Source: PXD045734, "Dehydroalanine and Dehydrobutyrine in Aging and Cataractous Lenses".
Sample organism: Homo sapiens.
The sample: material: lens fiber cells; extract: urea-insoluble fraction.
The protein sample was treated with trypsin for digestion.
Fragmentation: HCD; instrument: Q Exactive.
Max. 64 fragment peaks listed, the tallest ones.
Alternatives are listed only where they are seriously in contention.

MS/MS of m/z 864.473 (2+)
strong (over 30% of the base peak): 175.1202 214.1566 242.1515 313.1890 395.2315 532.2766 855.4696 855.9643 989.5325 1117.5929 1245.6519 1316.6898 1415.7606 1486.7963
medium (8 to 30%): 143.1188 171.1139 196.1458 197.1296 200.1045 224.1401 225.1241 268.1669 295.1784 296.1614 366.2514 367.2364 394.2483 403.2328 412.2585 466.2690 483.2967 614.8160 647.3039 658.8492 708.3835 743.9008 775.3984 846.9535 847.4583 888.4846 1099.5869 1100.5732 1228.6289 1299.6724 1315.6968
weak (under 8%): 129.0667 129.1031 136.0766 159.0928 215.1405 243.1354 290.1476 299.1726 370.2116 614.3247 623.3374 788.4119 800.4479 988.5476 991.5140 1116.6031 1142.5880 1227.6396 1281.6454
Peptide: QLAVAQQTLKN[+0.9840]ELDR [0.99]
Calculated mass: 1726.9214 Da; Intensity explained: 88%; From protein: Filensin (BFSP1, Q12934); Residues: 294-308; Measured neutral mass: 1726.931 Da
Ion assignments:
| m/z | ion |
|---|---|
| 143.1188 | AV-CO internal |
| 171.1139 | AV internal |
| 175.1202 | y1 |
| 197.1296 | TL-H2O internal |
| 200.1045 | AQ internal |
| 214.1566 | a2 |
| 215.1405 | TL internal |
| 224.1401 | b2-H2O |
| 225.1241 | b2-NH3 |
| 242.1515 | b2 |
| 243.1354 | EL internal |
| 290.1476 | y2 |
| 295.1784 | b3-H2O |
| 296.1614 | b3-NH3 |
| 299.1726 | VAQ internal |
| 313.1890 | b3 |
| 370.2116 | AVAQ internal |
| 394.2483 | b4-H2O |
| 395.2315 | b4-NH3 |
| 403.2328 | y3 |
| 412.2585 | b4 |
| 466.2690 | b5-NH3 |
| 483.2967 | b5 |
| 532.2766 | y4 |
| 614.3247 | y10-H2O(2+) |
| 614.8160 | y10-NH3(2+) |
| 647.3039 | y5 |
| 658.8492 | y11(2+) |
| 708.3835 | y12(2+) |
| 743.9008 | y13(2+) |
| 775.3984 | y6 |
| 800.4479 | y14(2+) |
| 855.4696 | parent-H2O(2+) |
| 855.9643 | parent-NH3(2+) |
| 888.4846 | y7 |
| 989.5325 | y8 |
| 1099.5869 | y9-H2O |
| 1100.5732 | y9-NH3 |
| 1117.5929 | y9 |
| 1227.6396 | y10-H2O |
| 1228.6289 | y10-NH3 |
| 1245.6519 | y10 |
| 1299.6724 | y11-NH3 |
| 1316.6898 | y11 |
| 1415.7606 | y12 |
| 1486.7963 | y13 |